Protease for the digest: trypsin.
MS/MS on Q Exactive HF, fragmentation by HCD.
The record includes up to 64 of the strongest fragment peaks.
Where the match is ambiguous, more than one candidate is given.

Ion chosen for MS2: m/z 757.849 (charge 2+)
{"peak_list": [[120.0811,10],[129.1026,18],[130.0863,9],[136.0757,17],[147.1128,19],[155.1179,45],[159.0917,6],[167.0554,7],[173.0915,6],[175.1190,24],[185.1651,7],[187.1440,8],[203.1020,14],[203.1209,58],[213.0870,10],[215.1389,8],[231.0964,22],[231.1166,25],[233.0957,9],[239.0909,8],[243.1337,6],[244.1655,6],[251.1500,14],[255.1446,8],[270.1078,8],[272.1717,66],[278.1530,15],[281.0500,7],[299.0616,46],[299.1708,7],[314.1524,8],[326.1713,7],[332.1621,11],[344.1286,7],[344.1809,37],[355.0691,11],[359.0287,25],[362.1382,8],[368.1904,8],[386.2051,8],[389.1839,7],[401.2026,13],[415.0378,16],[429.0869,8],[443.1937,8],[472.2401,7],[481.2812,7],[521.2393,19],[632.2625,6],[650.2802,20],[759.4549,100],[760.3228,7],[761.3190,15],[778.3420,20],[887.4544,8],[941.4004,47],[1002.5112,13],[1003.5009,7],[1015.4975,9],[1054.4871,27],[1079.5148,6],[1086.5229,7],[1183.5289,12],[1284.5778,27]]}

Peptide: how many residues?
It contains 12 residues.

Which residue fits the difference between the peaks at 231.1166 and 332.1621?
Observed 101.0455, residue mass 101.0477, matched to threonine (T).

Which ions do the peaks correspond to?
147.1128 [y1+ +K], 278.1530 [y2+ +M], 521.2393 [y4+ +NE], 650.2802 [y5+ +E], 778.3420 [y6+ +Q], 941.4004 [y7+ +Y], 1054.4871 [y8+ +L], 1183.5289 [y9+ +E], 1284.5778 [y10+ +T], 231.1166 [b2+ +VM], 332.1621 [b3+ +T], 129.1026 [y1-H2O+], 130.0863 [y1-NH3+], 389.1839 [y3-H2O+], 760.3228 [y6-H2O+], 761.3190 [y6-NH3+], 314.1524 [b3-H2O+], 443.1937 [b4-H2O+], 203.1209 [a2+], 326.1713 [internal TEL-H2O], 344.1286 [internal MTE-H2O], 344.1809 [internal TEL], 362.1382 [internal MTE], 136.0757 [Imm-Y]

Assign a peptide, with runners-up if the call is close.
VMTELYQENEMK 0.99

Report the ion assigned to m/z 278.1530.
Ion y2+ is the peak at m/z 278.1530: the last 2 residues (MK), charge 1+.

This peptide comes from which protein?
Melanoma inhibitory activity protein 2 (MIA2, Q96PC5), residues 992 to 1003; the same sequence is also encoded elsewhere (other genes: 1).

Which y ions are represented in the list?
y1, y2, y4, y5, y6, y7, y8, y9 and y10.

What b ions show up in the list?
b2 and b3.